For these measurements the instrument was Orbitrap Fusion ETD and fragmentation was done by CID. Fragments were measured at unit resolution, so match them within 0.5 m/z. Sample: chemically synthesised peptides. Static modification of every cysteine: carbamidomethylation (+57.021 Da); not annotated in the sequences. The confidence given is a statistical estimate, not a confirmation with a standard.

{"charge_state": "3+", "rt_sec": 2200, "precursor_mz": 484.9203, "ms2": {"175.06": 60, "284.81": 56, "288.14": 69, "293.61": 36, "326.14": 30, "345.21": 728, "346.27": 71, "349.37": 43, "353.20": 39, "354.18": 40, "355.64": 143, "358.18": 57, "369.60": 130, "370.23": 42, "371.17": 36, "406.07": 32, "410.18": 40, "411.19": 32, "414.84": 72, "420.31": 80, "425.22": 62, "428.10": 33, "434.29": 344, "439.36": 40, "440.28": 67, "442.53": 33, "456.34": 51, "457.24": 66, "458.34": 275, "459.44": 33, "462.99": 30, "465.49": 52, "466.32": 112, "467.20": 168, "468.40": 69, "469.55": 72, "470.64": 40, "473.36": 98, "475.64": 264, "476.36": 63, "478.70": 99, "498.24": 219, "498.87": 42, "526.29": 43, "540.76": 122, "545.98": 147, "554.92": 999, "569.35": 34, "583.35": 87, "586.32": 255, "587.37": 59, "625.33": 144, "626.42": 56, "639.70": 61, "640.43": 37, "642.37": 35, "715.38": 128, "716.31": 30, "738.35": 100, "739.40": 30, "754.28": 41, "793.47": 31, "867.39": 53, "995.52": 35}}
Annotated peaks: y(1) +R 175.06; y(2) +L 288.14; y(3) +G 345.21; y(4) +L 458.34; y(5) +Q 586.32; y(6) +E 715.38; y(6)++ 358.18; y(7)++ +L 414.84; b(5) 526.29; b(6) +V 625.33; b(7) +L 738.35; b(7)++ 369.60; b(8) +E 867.39; b(8)++ 434.29; b(9) +Q 995.52; b(9)++ 498.24; b(10)++ +L 554.92; b(11)++ +G 583.35; y(4)-H2O 440.28; y(5)-NH3 569.35; b(10)-H2O++ 545.98; y(4) 13C 459.44; y(5) 13C 587.37; b(6) 13C 626.42; y(6) 13C 716.31; b(7) 13C 739.40
Proposed sequence: GDHSEVLEQLGLR (confidence 0.99)
Modified residues: none | Molecular formula: C61H101N19O22 | Calculated mass: 1451.7369 Da | Backbone bonds with an ion: 8 of 12 | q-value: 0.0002 | Precursor neutral mass: 1451.739 Da | Peptide ends: one end was not made by the enzyme | Residues whose order the peaks leave open: G1-E5